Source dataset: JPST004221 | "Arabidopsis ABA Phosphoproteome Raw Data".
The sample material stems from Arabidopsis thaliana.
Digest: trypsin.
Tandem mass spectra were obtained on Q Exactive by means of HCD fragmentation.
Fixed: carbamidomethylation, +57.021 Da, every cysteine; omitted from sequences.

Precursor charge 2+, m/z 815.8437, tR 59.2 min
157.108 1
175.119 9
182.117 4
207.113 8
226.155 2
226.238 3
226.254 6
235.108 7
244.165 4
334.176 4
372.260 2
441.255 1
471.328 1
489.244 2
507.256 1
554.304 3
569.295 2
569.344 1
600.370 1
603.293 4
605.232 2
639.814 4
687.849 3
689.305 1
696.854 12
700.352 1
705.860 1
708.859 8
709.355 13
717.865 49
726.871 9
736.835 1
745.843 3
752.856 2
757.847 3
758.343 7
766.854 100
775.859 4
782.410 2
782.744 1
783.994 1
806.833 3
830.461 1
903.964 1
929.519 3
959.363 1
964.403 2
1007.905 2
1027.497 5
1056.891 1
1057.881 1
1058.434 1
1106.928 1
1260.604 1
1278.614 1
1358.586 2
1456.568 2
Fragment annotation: {"y1 +R": 175.119, "y9++": 603.293, "b7": 964.403, "b11": 1456.568, "y1-H2O": 157.108, "y5-H3PO4": 569.295, "y7-H3PO4++": 441.255, "y9-H3PO4++": 554.304, "b11-H3PO4": 1358.586, "prec-H3PO4++": 766.854, "prec-H2O++": 806.833}
Match: [Gln->pyro-Glu]-QFS[Phospho]PERRPS[Phospho]LDR (90%)
Modified residues: cyclisation to pyroglutamate on the N-terminus, phosphorylation on S3 and phosphorylation on S9; Chemical formula: C63H101N21O26P2; Mass error: +1.6 ppm; Explained intensity: 40%; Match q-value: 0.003; Precursor neutral mass: 1629.673 Da